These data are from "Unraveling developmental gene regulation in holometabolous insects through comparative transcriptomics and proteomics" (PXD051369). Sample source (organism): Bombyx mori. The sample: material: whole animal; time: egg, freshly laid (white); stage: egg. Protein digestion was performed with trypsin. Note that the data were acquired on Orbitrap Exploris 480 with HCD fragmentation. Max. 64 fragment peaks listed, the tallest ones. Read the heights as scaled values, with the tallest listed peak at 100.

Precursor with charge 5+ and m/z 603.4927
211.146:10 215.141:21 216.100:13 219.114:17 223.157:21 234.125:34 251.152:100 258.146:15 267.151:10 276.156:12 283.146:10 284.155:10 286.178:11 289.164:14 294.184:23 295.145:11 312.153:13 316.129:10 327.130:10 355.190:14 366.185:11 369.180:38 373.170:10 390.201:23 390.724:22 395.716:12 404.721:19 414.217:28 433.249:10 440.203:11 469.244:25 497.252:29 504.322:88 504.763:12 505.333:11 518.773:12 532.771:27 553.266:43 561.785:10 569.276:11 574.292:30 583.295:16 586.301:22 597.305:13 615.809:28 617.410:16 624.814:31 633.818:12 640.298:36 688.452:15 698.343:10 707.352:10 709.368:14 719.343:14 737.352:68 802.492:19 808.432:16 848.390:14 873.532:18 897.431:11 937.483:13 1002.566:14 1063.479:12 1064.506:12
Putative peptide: unknown